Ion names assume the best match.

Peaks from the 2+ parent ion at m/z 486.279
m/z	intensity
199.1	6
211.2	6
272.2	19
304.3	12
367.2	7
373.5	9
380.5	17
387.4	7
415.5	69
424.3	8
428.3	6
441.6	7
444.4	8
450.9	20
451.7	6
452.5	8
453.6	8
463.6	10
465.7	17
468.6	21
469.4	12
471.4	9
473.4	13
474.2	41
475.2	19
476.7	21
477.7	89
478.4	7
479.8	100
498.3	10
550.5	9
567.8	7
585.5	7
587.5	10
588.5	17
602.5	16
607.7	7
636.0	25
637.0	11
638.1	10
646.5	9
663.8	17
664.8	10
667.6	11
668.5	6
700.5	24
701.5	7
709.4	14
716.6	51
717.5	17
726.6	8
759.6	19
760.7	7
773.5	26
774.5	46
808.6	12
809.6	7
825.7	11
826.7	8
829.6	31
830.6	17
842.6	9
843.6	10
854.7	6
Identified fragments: {"477.7": "parent-H2O++", "415.5": "y7++", "716.6": "y6", "829.6": "y7", "450.9": "y8++", "717.5": "y6 13C", "830.6": "y7 13C", "602.5": "y5", "709.4": "b7-NH3", "473.4": "y4", "808.6": "b8-NH3", "825.7": "b8", "726.6": "b7", "826.7": "b8 13C", "809.6": "b8-NH3 13C"}
Interpretation: AALNENIVK 99%
Molecular formula: C42H74N12O14
Cleavages seen: 7 of 8
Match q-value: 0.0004

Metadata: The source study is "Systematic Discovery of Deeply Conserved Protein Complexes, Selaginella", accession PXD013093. The sample was sourced from Selaginella moellendorffii. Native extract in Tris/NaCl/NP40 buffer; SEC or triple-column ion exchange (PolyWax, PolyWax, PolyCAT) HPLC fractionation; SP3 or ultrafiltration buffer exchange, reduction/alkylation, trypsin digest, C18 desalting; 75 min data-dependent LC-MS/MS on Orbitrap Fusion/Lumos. The sample: run type: fraction series; material: green tissue; extract: native protein extract, size exclusion chromatography; fraction: SEC fraction 05. The peptides come from proteins digested with trypsin. Acquisition was done on Orbitrap Fusion Lumos. Fragment m/z values are accurate only to about 0.5.